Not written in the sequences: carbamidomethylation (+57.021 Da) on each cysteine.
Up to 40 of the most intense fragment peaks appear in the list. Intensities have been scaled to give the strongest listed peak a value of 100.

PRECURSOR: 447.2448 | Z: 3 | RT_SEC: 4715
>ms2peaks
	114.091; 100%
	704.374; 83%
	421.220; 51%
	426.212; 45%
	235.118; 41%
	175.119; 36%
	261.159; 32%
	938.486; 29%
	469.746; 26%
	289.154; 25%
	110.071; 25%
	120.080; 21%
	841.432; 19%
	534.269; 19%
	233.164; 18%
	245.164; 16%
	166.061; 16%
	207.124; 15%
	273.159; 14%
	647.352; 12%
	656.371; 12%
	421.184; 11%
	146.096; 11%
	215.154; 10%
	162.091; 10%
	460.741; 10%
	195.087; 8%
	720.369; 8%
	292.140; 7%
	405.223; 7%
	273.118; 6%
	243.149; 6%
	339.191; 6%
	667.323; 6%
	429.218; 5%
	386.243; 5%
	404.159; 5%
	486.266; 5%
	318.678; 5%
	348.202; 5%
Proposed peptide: (+42.01)-VFIPHGLIMDR, probability 0.99
Mass error: +0.6 ppm
Protein: Hypoxanthine-guanine phosphoribosyltransferase (HPRT1, P00492)
Protein's organism: Homo sapiens
Order not shown by the fragments: V1-F2, M9-D10
Peak annotations:
110.071	imm. H
114.091	a1
120.080	imm. F
175.119	y1
195.087	int(HG)
207.124	int(PH-CO)
235.118	int(PH)
261.159	a2
273.118	y2-NH3
289.154	b2
292.140	int(PHG)
318.678	b5++
348.202	int(IPH)
404.159	y3-NH3
405.223	int(IPHG)
421.184	y3
421.220	y7++
460.741	y8-H2O++
469.746	y8++
534.269	y4
647.352	y5
704.374	y6
841.432	y7
938.486	y8

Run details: The origin of the sample is Homo sapiens. Sample conditions: clinical group: histologically normal; time: adult; material: ovary; extract: SDS-PAGE gel protein fractionation; method: gel fractionation, LTQ Orbitrap Elite; fraction: 21. Cleavage enzyme: trypsin. The fragmentation method was HCD.